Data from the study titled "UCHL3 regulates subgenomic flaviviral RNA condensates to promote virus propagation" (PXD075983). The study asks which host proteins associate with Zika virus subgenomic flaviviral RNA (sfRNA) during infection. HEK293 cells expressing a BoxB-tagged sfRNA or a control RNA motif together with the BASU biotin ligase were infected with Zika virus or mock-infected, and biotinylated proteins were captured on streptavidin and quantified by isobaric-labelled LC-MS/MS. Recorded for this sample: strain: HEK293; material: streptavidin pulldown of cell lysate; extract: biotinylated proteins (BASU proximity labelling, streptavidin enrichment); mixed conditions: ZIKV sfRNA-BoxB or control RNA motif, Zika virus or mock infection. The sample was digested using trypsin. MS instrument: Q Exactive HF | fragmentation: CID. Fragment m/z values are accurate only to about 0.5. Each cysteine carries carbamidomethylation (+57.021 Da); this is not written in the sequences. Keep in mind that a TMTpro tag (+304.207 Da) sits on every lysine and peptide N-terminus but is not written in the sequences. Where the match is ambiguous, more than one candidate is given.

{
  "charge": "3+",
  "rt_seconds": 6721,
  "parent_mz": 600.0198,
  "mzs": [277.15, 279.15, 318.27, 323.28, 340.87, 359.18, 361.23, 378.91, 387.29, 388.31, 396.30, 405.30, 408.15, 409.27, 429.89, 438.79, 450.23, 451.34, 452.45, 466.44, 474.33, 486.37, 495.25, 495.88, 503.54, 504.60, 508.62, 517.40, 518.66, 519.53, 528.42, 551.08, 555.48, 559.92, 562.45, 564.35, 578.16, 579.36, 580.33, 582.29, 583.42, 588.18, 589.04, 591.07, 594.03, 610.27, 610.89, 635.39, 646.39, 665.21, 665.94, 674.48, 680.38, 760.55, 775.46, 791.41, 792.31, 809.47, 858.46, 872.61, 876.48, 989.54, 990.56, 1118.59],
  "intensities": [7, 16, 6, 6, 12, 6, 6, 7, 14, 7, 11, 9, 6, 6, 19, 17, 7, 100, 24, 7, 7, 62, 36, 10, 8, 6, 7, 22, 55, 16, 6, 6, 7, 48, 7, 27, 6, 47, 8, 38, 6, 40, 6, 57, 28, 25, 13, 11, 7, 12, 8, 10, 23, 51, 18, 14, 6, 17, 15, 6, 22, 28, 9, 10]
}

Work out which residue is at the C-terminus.
Lysine [K].

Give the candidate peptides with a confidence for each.
DLLETIETQK
Reliability: 99%
Other candidates: none

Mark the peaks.
mz,ion
340.87,y3²⁺
405.30,y4²⁺
429.89,b5-H2O²⁺
438.79,b5²⁺
451.34,y1
452.45,y1+i
486.37,b6-H2O²⁺
495.25,b6²⁺
559.92,b7²⁺
579.36,y2
580.33,y2+i
594.03,parent-H2O³⁺
610.27,b8²⁺
646.39,b3
674.48,b9²⁺
680.38,y3
775.46,b4
791.41,y4-H2O
792.31,y4-H2O+i
809.47,y4
858.46,b5-H2O
876.48,b5
989.54,b6
990.56,b6+i
1118.59,b7